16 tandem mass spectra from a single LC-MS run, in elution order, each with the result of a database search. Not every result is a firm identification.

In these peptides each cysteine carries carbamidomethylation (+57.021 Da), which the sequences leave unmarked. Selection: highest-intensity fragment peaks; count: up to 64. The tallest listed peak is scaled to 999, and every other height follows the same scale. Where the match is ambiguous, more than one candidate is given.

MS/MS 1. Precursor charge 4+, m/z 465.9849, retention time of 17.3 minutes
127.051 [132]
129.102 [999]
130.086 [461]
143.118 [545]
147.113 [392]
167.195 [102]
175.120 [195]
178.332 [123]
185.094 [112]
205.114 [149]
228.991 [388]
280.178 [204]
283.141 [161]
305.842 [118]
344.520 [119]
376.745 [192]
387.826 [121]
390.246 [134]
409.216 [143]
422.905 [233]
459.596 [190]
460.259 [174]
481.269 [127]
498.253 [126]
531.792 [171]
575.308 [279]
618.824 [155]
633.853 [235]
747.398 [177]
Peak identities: {"y1": 147.113, "y6": 747.398, "y8²⁺": 481.269, "y9²⁺": 531.792, "y10²⁺": 575.308, "y11²⁺": 618.824, "b2": 280.178, "b3": 409.216, "b3²⁺": 205.114, "y1-H2O": 129.102, "y1-NH3": 130.086}
Best candidate: K(me)HEESSSTTLEK(me)EAEK
Assignment confidence: 45%
Also possible: K(me)HEESSSTTLEKEAE(me)K (confidence 15%); K(me)HEESSSTTLE(me)KEAEK (confidence 15%); K(me)HEESSSTTLEKE(me)AEK (confidence 15%); none of these (confidence 10%)
The fragments leave the site open.

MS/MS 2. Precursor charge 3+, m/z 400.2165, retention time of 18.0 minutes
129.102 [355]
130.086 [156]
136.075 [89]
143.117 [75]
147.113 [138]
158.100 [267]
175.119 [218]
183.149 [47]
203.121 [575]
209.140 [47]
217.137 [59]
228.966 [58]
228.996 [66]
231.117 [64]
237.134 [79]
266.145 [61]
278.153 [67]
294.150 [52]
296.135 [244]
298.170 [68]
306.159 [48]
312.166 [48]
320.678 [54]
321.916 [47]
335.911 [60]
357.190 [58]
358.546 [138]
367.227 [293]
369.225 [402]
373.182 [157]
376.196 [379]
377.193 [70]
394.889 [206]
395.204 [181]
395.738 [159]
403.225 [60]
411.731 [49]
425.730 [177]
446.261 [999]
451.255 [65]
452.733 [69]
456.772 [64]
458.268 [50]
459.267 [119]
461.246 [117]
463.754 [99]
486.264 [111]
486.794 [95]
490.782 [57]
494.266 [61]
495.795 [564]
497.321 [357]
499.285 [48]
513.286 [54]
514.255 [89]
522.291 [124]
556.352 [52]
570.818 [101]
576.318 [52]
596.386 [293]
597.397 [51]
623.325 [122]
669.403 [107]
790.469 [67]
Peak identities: {"y1": 147.113, "y2": 278.153, "y5": 576.318, "y6²⁺": 357.190, "b3": 373.182, "b4": 486.264, "b5": 623.325, "b5²⁺": 312.166, "b6²⁺": 376.196, "b7²⁺": 425.730, "b8²⁺": 461.246, "y1-H2O": 129.102, "y1-NH3": 130.086, "b8-NH3²⁺": 452.733}
Best candidate: TRDIHQVAMK
Assignment confidence: 99%

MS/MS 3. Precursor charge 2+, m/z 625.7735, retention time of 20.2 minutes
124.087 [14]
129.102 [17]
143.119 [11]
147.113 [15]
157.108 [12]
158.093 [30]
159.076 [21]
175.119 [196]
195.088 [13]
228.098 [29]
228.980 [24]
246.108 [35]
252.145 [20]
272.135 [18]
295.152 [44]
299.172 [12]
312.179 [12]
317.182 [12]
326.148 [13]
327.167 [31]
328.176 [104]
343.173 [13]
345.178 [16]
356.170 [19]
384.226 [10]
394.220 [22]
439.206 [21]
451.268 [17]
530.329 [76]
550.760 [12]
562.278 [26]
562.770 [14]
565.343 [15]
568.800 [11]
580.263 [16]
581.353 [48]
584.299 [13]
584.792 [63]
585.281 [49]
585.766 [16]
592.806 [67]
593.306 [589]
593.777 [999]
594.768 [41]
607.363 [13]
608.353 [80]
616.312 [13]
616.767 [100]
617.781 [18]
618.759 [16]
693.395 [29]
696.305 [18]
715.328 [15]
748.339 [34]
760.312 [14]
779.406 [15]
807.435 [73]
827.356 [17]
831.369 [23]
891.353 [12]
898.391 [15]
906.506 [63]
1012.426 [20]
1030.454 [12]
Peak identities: {"y1": 175.119, "b2": 195.088, "b7": 760.312, "b8": 891.353, "y1-H2O": 157.108, "y1-NH3": 158.093, "y2-NH3": 272.135, "y3-NH3": 343.173, "precursor-H2O²⁺": 616.767}
Best candidate: HGFMGE(me)SMANR
Assignment confidence: 25%
Also possible: none of these (confidence 75%)

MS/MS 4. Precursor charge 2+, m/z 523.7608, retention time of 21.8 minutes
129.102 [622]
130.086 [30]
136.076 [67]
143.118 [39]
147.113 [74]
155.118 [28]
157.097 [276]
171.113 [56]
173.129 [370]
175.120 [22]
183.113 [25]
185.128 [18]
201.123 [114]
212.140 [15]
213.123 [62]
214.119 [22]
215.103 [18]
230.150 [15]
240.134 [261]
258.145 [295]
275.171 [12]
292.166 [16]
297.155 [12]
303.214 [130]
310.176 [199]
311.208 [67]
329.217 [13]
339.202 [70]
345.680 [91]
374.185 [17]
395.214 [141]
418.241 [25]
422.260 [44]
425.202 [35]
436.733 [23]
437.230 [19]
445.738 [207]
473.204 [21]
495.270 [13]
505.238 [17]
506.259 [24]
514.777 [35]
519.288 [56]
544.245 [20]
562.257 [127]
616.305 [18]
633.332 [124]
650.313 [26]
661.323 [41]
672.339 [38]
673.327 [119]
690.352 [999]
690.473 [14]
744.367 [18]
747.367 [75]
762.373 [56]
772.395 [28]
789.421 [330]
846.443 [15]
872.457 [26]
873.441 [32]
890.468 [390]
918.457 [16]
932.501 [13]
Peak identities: {"y1": 147.113, "y2": 275.171, "y5": 650.313, "y6": 747.367, "y6²⁺": 374.185, "b2": 171.113, "y1-H2O": 129.102, "y1-NH3": 130.086, "y2-NH3": 258.145, "a2": 143.118, "imm Y": 136.076}
Best candidate: VAEPPYDQK
Assignment confidence: 75%
Also possible: none of these (confidence 25%)

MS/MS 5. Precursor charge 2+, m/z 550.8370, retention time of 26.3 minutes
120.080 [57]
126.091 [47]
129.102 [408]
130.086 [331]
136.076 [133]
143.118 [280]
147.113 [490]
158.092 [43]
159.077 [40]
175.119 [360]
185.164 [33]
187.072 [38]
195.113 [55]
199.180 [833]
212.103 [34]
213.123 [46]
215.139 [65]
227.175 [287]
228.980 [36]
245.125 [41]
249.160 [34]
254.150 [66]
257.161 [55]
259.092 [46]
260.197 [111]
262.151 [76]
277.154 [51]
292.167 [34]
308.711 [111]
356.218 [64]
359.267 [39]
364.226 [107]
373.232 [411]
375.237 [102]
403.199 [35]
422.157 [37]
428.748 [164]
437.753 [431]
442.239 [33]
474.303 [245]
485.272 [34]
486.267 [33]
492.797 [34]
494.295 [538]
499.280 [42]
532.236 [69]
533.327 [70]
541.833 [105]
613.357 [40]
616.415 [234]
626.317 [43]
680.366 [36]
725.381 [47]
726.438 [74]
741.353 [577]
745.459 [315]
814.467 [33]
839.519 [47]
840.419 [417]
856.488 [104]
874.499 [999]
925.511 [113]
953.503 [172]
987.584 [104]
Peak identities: {"y1": 175.119, "y2": 262.151, "y3": 375.237, "y4": 474.303, "y5": 616.415, "y5²⁺": 308.711, "y6": 745.459, "y6²⁺": 373.232, "y7": 874.499, "y7²⁺": 437.753, "y8": 987.584, "y8²⁺": 494.295, "b2": 227.175, "b3": 356.218, "b6": 726.438, "b7": 839.519, "y1-NH3": 158.092, "y2-NH3": 245.125, "y6-H2O²⁺": 364.226, "y7-H2O": 856.488, "y7-H2O²⁺": 428.748, "a2": 199.180, "precursor-H2O²⁺": 541.833, "internal-EE": 259.092}
Best candidate: LIEEK(me)VISR
Assignment confidence: 90%

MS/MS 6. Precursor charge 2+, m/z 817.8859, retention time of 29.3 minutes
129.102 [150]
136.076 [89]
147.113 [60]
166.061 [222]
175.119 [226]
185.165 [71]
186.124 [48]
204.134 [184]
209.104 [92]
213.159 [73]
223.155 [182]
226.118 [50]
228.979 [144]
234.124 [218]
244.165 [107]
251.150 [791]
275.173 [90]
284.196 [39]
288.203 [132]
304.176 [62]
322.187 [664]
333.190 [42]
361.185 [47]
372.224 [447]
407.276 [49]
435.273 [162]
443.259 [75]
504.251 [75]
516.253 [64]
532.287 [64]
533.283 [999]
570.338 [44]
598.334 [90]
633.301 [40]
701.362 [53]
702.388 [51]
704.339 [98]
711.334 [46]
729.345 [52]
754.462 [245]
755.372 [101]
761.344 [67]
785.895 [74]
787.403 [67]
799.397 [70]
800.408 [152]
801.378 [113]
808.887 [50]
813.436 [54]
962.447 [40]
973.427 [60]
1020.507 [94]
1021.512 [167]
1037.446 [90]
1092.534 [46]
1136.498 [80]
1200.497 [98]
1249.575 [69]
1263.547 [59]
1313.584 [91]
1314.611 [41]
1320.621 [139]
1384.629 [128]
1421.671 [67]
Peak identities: {"y1": 147.113, "y2": 204.134, "y3": 275.173, "y4": 372.224, "y5": 443.259, "y7": 704.339, "y9": 1037.446, "y10": 1200.497, "y11": 1313.584, "y12": 1384.629, "y13²⁺": 761.344, "b2": 251.150, "b3": 322.187, "b4": 435.273, "b5": 598.334, "b10": 1263.547, "y1-H2O": 129.102, "y2-H2O": 186.124, "y8-CH4SO": 755.372, "y10-CH4SO": 1136.498, "y12-CH4SO": 1320.621, "y13-CH4SO²⁺": 729.345, "b3-H2O": 304.176, "a2": 223.155, "a4": 407.276, "a5": 570.338, "precursor-H2O²⁺": 808.887, "internal-HA": 209.104, "internal-PAG": 226.118, "imm Y": 136.076}
Best candidate: LHALYW(diox)DNM(ox)APAGK
Assignment confidence: 90%

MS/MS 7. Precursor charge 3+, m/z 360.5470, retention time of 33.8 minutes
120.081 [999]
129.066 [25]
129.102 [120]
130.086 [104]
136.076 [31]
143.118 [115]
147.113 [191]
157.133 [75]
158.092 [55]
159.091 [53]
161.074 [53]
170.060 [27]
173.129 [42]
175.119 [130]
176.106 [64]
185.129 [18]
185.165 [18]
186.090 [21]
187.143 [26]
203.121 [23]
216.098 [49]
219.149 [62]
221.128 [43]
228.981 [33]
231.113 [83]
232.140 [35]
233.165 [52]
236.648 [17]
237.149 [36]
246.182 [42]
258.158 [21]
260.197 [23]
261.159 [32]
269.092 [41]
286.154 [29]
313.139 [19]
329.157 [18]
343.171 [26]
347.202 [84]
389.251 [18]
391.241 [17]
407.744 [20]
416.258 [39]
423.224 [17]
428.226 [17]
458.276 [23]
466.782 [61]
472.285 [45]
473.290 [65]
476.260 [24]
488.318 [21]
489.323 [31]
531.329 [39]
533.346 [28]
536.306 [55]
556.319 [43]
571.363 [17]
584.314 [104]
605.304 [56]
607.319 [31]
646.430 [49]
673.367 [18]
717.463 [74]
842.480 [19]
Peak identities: {"y1": 147.113, "y2": 260.197, "y3": 391.241, "y4": 533.346, "y5": 646.430, "y6": 717.463, "y7²⁺": 416.258, "y8²⁺": 466.782, "y1-H2O": 129.102, "y1-NH3": 130.086, "y7-NH3²⁺": 407.744, "y8-NH3²⁺": 458.276, "b2-H2O": 231.113, "a2": 221.128, "internal-AL-CO": 157.133, "internal-AL": 185.129, "internal-TN": 216.098, "imm F": 120.081}
Best candidate: FTNALK(me)MLK
Assignment confidence: 90%

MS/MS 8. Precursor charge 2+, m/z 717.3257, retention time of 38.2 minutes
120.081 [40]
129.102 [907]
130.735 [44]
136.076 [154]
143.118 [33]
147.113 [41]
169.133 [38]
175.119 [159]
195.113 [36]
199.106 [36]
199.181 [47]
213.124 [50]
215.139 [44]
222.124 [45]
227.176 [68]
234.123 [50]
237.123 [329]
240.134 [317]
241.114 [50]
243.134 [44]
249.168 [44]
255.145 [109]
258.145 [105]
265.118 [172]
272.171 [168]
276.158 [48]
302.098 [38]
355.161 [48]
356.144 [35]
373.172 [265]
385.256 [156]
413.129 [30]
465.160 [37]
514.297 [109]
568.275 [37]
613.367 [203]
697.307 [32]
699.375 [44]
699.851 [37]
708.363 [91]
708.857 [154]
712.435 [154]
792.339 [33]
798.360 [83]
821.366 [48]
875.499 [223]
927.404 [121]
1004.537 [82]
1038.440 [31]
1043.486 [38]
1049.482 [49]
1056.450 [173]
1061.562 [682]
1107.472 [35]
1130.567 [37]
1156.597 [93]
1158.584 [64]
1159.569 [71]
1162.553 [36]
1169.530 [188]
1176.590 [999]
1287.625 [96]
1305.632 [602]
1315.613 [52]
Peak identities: {"y1": 175.119, "y4": 568.275, "y5": 697.307, "y6": 798.360, "y7": 927.404, "y8": 1056.450, "y9": 1169.530, "b2": 265.118, "y8-H2O": 1038.440, "a2": 237.123, "imm Y": 136.076}
Best candidate: TYLEETEEYTR
Assignment confidence: 98%

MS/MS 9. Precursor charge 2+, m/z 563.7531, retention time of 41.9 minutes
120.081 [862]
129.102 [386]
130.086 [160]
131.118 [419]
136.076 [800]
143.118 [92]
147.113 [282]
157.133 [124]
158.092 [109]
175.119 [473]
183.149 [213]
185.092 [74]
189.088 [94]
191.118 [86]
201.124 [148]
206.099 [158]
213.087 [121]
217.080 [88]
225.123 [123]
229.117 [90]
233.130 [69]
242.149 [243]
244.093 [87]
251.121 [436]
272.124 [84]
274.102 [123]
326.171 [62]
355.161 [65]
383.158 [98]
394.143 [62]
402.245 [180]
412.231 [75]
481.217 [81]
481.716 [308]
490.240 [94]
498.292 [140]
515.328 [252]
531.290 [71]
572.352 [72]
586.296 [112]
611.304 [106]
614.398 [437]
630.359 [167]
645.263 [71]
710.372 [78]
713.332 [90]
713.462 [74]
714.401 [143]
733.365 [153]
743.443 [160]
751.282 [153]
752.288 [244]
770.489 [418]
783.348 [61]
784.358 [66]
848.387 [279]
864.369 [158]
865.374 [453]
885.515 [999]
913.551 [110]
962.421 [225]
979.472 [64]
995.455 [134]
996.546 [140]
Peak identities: {"y1": 147.113, "y4": 412.231, "y6": 586.296, "y7": 733.365, "y8": 848.387, "y9": 995.455, "b3": 394.143, "y1-H2O": 129.102, "y1-NH3": 130.086, "a2": 251.121, "imm F": 120.081}
Best candidate: MFDFSSHAGK
Assignment confidence: 90%

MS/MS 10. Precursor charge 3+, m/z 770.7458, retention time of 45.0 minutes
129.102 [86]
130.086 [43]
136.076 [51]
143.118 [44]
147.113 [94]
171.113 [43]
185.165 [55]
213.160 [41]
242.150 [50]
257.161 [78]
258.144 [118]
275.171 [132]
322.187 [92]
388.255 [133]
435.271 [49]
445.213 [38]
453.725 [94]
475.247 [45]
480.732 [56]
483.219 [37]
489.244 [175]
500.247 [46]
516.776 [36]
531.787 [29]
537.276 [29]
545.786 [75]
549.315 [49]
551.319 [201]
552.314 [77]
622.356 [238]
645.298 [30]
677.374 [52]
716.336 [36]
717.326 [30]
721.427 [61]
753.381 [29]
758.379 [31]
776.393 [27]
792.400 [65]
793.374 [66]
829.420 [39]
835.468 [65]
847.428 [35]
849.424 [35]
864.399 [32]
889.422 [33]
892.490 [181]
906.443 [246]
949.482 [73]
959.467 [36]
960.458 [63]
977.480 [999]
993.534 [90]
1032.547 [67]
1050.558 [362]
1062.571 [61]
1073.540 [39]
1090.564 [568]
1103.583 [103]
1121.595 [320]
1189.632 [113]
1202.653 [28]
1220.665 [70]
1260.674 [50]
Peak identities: {"y1": 147.113, "y8": 906.443, "y8²⁺": 453.725, "y9": 977.480, "y9²⁺": 489.244, "y11": 1189.632, "y18²⁺": 892.490, "y1-H2O": 129.102, "y1-NH3": 130.086, "y8-NH3": 889.422, "y8-NH3²⁺": 445.213, "y9-H2O": 959.467, "y9-NH3": 960.458, "y9-NH3²⁺": 480.732, "imm Y": 136.076}
Best candidate: DFYVKGGGVPVLVAVHQNHSGK as its M+2 isotope
Assignment confidence: 50%
Also possible: DFYVKGGGVPVVLAVHQNHSGK as its M+2 isotope (confidence 10%); none of these (confidence 40%)
The order of two neighbouring residues is in doubt.

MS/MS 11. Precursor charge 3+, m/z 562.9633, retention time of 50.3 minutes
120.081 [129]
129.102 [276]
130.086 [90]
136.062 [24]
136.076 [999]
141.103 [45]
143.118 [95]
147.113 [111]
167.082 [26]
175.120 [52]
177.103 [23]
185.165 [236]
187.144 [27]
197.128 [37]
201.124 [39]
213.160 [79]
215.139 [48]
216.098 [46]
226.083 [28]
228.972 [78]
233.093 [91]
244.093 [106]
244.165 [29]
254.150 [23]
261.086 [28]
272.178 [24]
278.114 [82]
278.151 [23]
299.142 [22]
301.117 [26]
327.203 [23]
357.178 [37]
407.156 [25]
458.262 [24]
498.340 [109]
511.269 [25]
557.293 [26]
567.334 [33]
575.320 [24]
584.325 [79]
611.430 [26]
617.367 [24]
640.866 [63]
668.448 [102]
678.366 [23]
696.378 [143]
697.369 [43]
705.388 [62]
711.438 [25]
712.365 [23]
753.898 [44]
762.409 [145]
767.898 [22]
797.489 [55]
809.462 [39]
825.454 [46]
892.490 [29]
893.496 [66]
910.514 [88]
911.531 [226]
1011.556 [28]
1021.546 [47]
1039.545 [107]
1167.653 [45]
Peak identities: {"y1": 147.113, "y2": 278.151, "y4": 567.334, "y5": 696.378, "y6": 809.462, "y7": 910.514, "y8": 1039.545, "y9": 1167.653, "y9²⁺": 584.325, "y10²⁺": 640.866, "y11²⁺": 705.388, "y12²⁺": 762.409, "b2": 278.114, "b3": 407.156, "y1-H2O": 129.102, "y1-NH3": 130.086, "y5-H2O": 678.366, "y7-H2O": 892.490, "y7-NH3": 893.496, "y8-H2O": 1021.546, "y8-H2O²⁺": 511.269, "y9-H2O²⁺": 575.320, "y12-NH3²⁺": 753.898, "b2-NH3": 261.086, "precursor-NH3³⁺": 557.293, "internal-TI-CO": 187.144, "internal-TI-H2O": 197.128, "internal-TI": 215.139, "internal-NE-CO": 216.098, "internal-NE-H2O": 226.083, "internal-NE": 244.093, "internal-NEI": 357.178, "imm F": 120.081, "imm Y": 136.076}
Best candidate: YNEIKETIEK(me)FMK
Assignment confidence: 85%
Also possible: none of these (confidence 15%)

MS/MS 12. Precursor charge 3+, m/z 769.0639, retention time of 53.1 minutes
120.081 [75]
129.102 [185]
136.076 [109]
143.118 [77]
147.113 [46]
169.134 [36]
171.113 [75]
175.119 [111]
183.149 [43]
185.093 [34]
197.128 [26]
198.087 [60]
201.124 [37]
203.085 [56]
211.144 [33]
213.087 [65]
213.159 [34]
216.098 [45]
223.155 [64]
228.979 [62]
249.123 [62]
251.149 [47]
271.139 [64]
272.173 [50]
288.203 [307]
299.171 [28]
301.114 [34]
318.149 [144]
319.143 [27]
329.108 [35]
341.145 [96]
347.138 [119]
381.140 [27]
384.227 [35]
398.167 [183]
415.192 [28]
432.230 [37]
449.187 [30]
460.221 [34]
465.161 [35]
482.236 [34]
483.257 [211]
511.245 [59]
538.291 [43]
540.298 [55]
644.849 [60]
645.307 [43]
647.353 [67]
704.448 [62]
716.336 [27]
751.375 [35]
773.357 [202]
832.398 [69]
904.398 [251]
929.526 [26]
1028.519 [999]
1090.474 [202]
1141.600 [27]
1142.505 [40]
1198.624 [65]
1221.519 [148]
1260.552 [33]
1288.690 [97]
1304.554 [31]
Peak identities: {"y1": 147.113, "y4": 538.291, "y9": 1142.505, "b2": 251.149, "y1-H2O": 129.102, "y5-NH3²⁺": 318.149, "a2": 223.155, "imm Y": 136.076}
Best candidate: HIGTDKSPIVIEEMTNYVEK as its M+2 isotope
Assignment confidence: 45%
Also possible: none of these (confidence 55%)

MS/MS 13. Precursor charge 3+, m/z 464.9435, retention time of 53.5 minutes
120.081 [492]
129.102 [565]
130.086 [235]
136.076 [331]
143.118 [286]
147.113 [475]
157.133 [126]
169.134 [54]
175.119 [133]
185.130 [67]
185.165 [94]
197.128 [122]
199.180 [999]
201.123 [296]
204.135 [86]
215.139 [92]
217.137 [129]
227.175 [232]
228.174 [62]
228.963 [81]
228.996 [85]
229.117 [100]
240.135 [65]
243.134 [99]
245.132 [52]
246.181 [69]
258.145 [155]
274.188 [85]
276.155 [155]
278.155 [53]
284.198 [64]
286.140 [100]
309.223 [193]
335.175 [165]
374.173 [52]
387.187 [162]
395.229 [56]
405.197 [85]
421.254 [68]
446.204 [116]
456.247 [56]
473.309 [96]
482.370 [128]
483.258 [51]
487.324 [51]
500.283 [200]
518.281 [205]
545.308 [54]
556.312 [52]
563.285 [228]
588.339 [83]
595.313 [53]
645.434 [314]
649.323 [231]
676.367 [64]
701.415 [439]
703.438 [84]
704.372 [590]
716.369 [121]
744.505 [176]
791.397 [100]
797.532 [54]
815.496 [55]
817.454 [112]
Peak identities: {"y1": 147.113, "y2": 276.155, "y3": 405.197, "y4": 518.281, "y5": 649.323, "b2": 227.175, "b4": 482.370, "b5": 645.434, "b6": 744.505, "y1-H2O": 129.102, "y1-NH3": 130.086, "y2-H2O": 258.145, "y3-H2O": 387.187, "a2": 199.180, "internal-MLE": 374.173, "imm Y": 136.076}
Best candidate: LLK(me)LYVMLEEK
Assignment confidence: 85%
Also possible: none of these (confidence 15%)

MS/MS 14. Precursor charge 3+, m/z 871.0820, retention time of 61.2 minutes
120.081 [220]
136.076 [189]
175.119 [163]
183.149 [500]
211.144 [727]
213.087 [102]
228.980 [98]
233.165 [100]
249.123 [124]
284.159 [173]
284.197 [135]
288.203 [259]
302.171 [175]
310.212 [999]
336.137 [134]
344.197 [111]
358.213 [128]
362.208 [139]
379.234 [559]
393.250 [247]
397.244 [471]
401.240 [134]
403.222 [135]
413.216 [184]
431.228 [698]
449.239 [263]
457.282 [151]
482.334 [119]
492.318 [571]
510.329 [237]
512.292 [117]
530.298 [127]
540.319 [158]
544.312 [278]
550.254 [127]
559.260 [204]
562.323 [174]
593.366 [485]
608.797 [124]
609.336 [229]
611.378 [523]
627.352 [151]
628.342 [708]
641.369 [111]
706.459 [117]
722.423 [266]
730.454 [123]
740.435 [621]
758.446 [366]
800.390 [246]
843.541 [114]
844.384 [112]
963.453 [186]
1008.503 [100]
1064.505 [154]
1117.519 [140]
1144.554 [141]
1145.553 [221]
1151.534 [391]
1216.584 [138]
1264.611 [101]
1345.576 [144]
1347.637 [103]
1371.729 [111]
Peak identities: {"y1": 175.119, "y2": 288.203, "y5": 628.342, "y7": 800.390, "y8": 963.453, "y9": 1064.505, "y10": 1151.534, "y11": 1264.611, "b2": 213.087, "b11": 1117.519, "b11²⁺": 559.260, "b12": 1216.584, "b12²⁺": 608.797, "b13": 1347.637, "b11-H2O²⁺": 550.254, "a3": 284.159, "internal-IST": 302.171, "internal-VMI": 344.197, "imm F": 120.081, "imm Y": 136.076}
Best candidate: PDVEKDFGTGAVMISTYGDPQDIR
Assignment confidence: 90%

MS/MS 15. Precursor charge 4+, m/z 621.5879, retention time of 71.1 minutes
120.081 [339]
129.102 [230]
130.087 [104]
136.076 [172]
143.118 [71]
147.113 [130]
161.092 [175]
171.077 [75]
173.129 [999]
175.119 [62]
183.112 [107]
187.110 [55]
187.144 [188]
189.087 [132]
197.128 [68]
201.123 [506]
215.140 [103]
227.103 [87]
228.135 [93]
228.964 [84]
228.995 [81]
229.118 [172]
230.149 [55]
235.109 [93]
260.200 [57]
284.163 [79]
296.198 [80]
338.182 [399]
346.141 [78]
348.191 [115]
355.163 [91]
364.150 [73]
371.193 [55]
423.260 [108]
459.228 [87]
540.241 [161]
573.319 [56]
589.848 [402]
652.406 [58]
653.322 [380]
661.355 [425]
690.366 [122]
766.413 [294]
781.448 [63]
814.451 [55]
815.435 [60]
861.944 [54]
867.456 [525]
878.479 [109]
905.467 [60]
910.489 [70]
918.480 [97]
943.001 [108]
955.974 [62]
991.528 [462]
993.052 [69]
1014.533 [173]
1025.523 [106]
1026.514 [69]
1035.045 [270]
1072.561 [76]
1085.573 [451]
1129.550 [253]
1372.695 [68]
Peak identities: {"y1": 147.113, "y2": 260.200, "y3": 423.260, "y5": 652.406, "y6": 781.448, "y7": 910.489, "y8": 1025.523, "y11": 1372.695, "y13²⁺": 814.451, "y14²⁺": 878.479, "y15²⁺": 943.001, "y16²⁺": 991.528, "y16³⁺": 661.355, "y17²⁺": 1035.045, "y17³⁺": 690.366, "y18²⁺": 1085.573, "b2": 201.123, "y1-H2O": 129.102, "y1-NH3": 130.087, "b2-H2O": 183.112, "b3-H2O": 296.198, "a2": 173.129, "internal-TS-CO": 161.092, "internal-TS-H2O": 171.077, "internal-IT-CO": 187.144, "internal-TS": 189.087, "internal-IT-H2O": 197.128, "internal-IT": 215.140, "internal-PE": 227.103, "internal-LD": 229.118, "internal-K(me)S": 230.149, "internal-SF": 235.109, "internal-SFL": 348.191, "internal-PEQ": 355.163, "internal-EQI": 371.193, "imm F": 120.081, "imm Y": 136.076}
Best candidate: ISITSPEQIK(me)SFLDEETKYLK
Assignment confidence: 85%
Also possible: none of these (confidence 15%)

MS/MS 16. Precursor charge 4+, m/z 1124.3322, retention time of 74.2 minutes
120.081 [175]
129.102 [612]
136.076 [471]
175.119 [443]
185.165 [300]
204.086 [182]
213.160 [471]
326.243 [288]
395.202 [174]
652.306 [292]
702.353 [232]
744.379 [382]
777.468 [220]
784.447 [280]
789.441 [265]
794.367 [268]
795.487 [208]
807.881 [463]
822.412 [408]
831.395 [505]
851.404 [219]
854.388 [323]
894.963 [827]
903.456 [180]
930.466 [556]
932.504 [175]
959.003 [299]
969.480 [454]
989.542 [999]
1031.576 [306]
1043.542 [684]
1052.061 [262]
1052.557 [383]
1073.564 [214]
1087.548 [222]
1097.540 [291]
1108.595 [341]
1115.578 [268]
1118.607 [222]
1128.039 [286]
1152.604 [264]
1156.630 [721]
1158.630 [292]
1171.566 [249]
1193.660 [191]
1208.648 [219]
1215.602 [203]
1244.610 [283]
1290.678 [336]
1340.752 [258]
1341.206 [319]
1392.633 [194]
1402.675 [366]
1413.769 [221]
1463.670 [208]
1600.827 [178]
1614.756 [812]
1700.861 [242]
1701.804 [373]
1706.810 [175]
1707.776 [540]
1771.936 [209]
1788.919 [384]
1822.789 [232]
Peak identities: {"y1": 175.119, "y7": 777.468, "y9": 989.542, "y10": 1152.604, "y16": 1788.919, "y16²⁺": 894.963, "y17²⁺": 959.003, "y19²⁺": 1052.061, "y20²⁺": 1108.595, "y22²⁺": 1208.648, "y19-NH3²⁺": 1043.542, "imm F": 120.081, "imm Y": 136.076, "y19²⁺+i": 1052.557}
Best candidate: TSN(deam)LEWKEIQGEGEILTFTVISVKPPSFAHYPDYVVGIAR as its M+2 isotope
Assignment confidence: 40%
Also possible: TSNLEWKEIQ(deam)GEGEILTFTVISVKPPSFAHYPDYVVGIAR as its M+2 isotope (confidence 15%); none of these (confidence 45%)

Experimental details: Sample details: organism: Metallosphaera javensis; material: whole cells; treatment: none (host monoculture). The digesting enzyme was trypsin. MS/MS on Orbitrap Exploris 480, fragmentation by HCD.